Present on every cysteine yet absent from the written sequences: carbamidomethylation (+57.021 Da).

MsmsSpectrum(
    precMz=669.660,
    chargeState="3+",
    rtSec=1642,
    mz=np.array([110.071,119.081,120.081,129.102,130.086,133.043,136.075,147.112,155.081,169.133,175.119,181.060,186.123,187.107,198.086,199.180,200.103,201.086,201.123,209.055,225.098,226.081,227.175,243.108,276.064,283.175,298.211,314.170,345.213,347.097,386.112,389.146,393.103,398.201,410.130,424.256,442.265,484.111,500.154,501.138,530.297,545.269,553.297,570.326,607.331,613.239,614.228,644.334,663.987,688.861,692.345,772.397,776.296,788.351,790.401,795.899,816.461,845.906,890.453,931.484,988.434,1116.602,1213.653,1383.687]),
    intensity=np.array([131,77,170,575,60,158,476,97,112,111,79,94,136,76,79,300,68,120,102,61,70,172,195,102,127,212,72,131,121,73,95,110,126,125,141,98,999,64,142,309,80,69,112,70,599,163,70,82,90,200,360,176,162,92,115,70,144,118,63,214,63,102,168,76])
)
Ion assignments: 147.112 -> y1 +K; 345.213 -> y3 +PT; 442.265 -> y4 +P; 570.326 -> y5 +Q; 816.461 -> y7 +FV; 931.484 -> y8 +D; 530.297 -> y9++ +K; 1116.602 -> y10 +G; 1213.653 -> y11 +P; 607.331 -> y11++; 688.861 -> y12++ +Y; 243.108 -> b2 +QN; 129.102 -> y1-H2O; 130.086 -> y1-NH3; 424.256 -> y4-H2O; 553.297 -> y5-NH3; 225.098 -> b2-H2O; 226.081 -> b2-NH3; 386.112 -> b3-NH3; 500.154 -> b4-H2O; 501.138 -> b4-NH3; 613.239 -> b5-H2O; 614.228 -> b5-NH3; 776.296 -> b6-H2O; 663.987 -> parent-NH3+++; 155.081 -> internal PG; 186.123 -> internal GK; 276.064 -> internal CD; 283.175 -> internal PGK; 389.146 -> internal CDI; 398.201 -> internal PGKD; 545.269 -> internal PGKDF; 120.081 -> Imm-F; 133.043 -> Imm-C(cam); 136.075 -> Imm-Y
Possible identities:
1. QNCDIYPGKDFVQPPTK (prob. 0.99)
Molecular formula: C89H135N23O28S
Calculated mass: 2005.9568 Da
Share of listed intensity explained: 67%
Organism: Homo sapiens
Neutral mass: 2005.958 Da

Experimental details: In terms of species, the sample is from Homo sapiens. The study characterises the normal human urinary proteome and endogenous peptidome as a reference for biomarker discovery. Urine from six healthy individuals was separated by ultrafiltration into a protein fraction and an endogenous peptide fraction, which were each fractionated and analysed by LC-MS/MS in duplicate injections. Sample details: material: urine; clinical group: healthy; extract: protein fraction (ultrafiltration retentate, digested); fraction: fraction 6; method: LC-MS/MS, Q Exactive. Fragmentation was carried out by HCD.